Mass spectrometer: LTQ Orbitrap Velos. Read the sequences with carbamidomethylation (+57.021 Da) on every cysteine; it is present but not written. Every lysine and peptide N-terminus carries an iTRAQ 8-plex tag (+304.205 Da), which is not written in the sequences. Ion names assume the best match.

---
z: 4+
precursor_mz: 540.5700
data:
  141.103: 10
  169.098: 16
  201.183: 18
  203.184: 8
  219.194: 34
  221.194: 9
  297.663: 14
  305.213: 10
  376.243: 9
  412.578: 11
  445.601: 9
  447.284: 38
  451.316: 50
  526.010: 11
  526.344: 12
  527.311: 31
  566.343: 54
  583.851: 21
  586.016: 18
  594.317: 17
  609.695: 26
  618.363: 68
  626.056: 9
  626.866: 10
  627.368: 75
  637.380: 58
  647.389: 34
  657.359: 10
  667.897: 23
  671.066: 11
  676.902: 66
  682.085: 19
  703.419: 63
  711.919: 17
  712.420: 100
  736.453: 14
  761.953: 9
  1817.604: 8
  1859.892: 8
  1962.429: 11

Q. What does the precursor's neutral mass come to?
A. 2158.251 Da, from (m/z − 1.00728) × 4.

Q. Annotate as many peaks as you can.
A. 712.420: b8²⁺, 627.368: b6²⁺, 618.363: b6-H2O²⁺, 676.902: b7²⁺, 703.419: b8-H2O²⁺, 637.380: y3, 566.343: y2, 451.316: y1, 527.311: b4²⁺, 667.897: b7-H2O²⁺, 583.851: b5²⁺, 736.453: y4, 305.213: whole tag, 761.953: b9²⁺

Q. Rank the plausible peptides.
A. {"KSNDLSVAVADK": 0.99}

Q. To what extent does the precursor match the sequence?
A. From the calculated m/z, 540.5754, an error of -10.0 ppm follows.

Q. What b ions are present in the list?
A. b4, b5, b6, b7, b8 and b9.